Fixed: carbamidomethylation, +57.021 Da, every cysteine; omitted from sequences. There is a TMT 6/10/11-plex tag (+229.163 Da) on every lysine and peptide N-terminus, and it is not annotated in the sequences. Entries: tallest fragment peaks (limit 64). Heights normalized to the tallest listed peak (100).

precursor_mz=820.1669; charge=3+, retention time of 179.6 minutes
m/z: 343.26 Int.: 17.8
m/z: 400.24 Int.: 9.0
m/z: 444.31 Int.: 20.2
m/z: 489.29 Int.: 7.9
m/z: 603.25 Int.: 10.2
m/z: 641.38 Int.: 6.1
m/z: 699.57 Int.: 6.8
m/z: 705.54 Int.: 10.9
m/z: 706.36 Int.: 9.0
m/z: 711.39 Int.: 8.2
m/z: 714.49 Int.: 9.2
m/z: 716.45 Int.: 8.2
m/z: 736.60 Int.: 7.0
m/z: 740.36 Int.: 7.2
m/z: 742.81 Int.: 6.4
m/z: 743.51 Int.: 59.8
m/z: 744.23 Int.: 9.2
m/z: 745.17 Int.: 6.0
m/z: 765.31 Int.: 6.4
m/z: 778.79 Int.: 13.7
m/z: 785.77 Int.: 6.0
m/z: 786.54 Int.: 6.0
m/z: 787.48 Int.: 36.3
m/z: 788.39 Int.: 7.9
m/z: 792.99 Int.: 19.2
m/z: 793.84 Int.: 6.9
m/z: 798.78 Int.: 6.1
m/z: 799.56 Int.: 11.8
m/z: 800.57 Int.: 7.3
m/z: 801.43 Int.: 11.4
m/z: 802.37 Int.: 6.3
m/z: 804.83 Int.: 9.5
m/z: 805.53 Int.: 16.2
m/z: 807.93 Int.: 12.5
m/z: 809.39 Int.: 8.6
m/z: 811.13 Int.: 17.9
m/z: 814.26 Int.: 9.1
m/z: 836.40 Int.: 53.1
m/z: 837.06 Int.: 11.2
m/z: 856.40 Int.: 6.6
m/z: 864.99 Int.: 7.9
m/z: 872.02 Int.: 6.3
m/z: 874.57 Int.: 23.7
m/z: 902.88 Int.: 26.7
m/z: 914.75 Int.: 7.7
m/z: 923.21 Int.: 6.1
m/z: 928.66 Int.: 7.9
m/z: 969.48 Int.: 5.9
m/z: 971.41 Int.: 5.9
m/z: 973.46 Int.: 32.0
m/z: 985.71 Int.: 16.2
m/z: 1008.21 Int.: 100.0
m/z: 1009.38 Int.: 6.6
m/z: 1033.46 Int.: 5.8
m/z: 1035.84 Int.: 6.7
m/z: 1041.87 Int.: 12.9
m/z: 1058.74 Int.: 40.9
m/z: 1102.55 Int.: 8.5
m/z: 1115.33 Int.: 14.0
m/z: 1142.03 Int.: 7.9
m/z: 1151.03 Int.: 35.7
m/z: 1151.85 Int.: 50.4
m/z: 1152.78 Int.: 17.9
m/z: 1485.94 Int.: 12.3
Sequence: LTPIGYVPKEDALNLK (0.99)
Calculated monoisotopic mass: 2457.4815 Da | Precursor mass error: -1.1 ppm | Backbone bonds with an ion: 12 of 15 | Protein match: Phosphoenolpyruvate carboxykinase, cytosolic [GTP] (Pck1, P07379) | Observed mass: 2457.479 Da | Order taken from the database: P3-I4, P8-K9, L15-K16
Matched peaks: [(489.29, "y2"), (716.45, "y4"), (787.48, "y5"), (1485.94, "y9"), (743.51, "y9++"), (792.99, "y10++"), (902.88, "y12++"), (1008.21, "y14++"), (1058.74, "y15++"), (343.26, "b1"), (444.31, "b2"), (711.39, "b5"), (973.46, "b7"), (714.49, "b9++"), (778.79, "b10++"), (836.40, "b11++"), (872.02, "b12++"), (928.66, "b13++"), (985.71, "b14++"), (699.57, "y4-NH3"), (705.54, "b9-H2O++"), (874.57, "b6 or y11++"), (814.26, "precursor-H2O+++"), (788.39, "y5 iso1")]

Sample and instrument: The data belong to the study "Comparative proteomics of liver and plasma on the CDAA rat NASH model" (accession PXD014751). The material is from Rattus norvegicus. Recorded for this sample: strain: Han Wistar (RjHan:WI); time: 12 weeks on diet; diet: CDAA and CSAA animals mixed in one TMT plex. The protein sample was treated with trypsin for digestion. Which instrument and fragmentation? Orbitrap Fusion Lumos and CID. Fragment tolerance: 0.5 m/z.